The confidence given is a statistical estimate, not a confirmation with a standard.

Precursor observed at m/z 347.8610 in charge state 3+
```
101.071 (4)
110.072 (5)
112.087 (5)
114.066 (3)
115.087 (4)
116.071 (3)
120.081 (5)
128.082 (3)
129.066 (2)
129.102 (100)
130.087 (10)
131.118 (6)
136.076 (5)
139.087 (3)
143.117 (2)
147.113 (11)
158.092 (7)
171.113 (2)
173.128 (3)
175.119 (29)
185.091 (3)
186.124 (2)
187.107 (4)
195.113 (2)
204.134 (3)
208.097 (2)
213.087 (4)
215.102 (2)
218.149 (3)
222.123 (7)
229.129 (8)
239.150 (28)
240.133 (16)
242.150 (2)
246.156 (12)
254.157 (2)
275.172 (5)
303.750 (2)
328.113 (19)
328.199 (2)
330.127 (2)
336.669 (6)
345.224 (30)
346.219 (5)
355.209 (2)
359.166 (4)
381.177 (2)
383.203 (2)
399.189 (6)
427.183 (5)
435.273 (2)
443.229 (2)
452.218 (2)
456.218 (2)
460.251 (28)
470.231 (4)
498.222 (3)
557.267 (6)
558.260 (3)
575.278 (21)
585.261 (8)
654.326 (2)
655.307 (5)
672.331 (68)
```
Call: LQKPDDVAR
Est. probability: 99%
PTMs: none; Formula: C44H76N14O15; Calculated monoisotopic mass: 1040.5615 Da; Bond coverage: 7 of 8; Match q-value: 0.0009; From protein: Apolipophorins (apolpp, Q9V496); Organism: Drosophila melanogaster; Precursor neutral mass: 1040.561 Da
Ions assigned: y6+ (672.331) | y3+ (345.224) | y1+ (175.119) | y4+ (460.251) | y5+ (575.278) | internal PDD (328.113) | y2+ (246.156) | y2-NH3+ (229.129) | y1-NH3+ (158.092) | y5-H2O+ (557.267) | y6++ (336.669) | y6-NH3+ (655.307) | internal PDDV (427.183) | imm R-NH3 (112.087) | internal PD (213.087) | internal DV-CO (187.107) | imm Q (101.071) | internal PD-CO (185.091) | internal PDDVA (498.222) | b2+ (242.150) | y4-NH3+ (443.229) | internal DDV (330.127) | internal VA (171.113) | internal VA-CO (143.117) | y6-H2O+ (654.326) | internal DV (215.102) | y3-NH3+ (328.199)

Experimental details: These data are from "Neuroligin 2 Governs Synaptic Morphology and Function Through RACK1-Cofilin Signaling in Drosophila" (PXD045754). The origin of the sample is Drosophila melanogaster. Conditions of this sample: extract: affinity pull-down. Cleavage enzyme: trypsin. Note that the data were acquired on Q Exactive with HCD fragmentation.